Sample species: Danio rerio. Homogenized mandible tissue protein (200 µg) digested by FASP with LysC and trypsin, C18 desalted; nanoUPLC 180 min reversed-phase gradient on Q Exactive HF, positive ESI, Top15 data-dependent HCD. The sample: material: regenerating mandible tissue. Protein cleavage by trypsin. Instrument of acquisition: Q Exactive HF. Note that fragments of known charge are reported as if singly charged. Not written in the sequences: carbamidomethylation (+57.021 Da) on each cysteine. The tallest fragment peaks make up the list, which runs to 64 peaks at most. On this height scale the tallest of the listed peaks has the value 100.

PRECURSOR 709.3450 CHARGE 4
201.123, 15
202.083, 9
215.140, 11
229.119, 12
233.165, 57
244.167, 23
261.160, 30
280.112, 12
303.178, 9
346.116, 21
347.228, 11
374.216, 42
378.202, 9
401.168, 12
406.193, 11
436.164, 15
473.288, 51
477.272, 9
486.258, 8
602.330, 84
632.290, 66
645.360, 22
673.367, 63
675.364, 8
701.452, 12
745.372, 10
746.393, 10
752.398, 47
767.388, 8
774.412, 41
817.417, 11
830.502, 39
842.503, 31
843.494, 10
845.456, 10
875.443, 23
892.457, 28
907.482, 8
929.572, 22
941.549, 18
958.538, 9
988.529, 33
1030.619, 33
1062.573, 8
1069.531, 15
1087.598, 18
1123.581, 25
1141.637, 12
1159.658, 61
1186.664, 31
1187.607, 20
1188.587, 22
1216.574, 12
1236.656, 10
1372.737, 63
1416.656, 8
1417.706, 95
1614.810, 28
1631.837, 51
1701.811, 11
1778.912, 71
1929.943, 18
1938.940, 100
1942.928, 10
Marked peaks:
303.178  y2 +QR
374.216  y3 +A
473.288  y4 +V
602.330  y5 +E
673.367  y6 +A
774.412  y7 +T
401.168  b4
1701.811  b16
1929.943  b18 +LD
Peptide candidates:
#1 AVDDLTQSTNSIHGYVLDMTAEVAQR, 0.90
Calculated monoisotopic mass: 2833.3552 Da
Precursor error: -1.5 ppm
Backbone bonds with an ion: 9 of 25
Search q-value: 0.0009
Source protein: Fibrinogen beta chain (fgb, Q6NYE1)
Residues: 128-153
Species: Danio rerio
Precursor neutral mass: 2833.351 Da